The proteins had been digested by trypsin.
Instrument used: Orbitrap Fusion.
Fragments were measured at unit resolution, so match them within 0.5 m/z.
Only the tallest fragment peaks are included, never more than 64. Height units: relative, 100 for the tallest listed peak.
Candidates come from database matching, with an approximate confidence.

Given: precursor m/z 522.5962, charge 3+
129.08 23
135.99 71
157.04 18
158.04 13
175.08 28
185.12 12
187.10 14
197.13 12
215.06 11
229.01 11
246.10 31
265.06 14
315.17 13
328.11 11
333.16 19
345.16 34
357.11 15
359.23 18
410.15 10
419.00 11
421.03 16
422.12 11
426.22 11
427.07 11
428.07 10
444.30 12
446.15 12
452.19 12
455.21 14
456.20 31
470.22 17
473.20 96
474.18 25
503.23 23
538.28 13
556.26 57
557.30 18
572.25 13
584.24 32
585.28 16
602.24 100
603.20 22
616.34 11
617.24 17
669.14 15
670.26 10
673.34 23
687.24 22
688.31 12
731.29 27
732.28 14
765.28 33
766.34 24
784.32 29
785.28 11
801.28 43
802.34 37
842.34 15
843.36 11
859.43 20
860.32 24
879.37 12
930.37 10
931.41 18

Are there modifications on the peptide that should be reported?
No modifications to list.

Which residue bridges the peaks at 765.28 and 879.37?
Difference 114.09, in line with asparagine (N) (residue mass 114.04).

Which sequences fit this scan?
  KLGAGEMNYEQVAR (firm)

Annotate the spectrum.
ion	m/z
y5	602.24
y4	473.20
Y immonium	135.99
b6	556.26
b8	801.28
y3	345.16
y6	765.28
y5-H2O	584.24
y4-NH3	456.20
y2	246.10
y1	175.08
y4 isotope	474.18
b7	687.24
y5 isotope	603.20
b6 isotope	557.30
y1-H2O	157.04
y5-H2O isotope	585.28
y4-H2O	455.21
b10-H2O 2+ or b6-H2O	538.28
y7	879.37
b7 isotope	688.31
y3-NH3	328.11
b5-NH3	410.15

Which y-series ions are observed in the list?
y1, y2, y3, y4, y5, y6 and y7.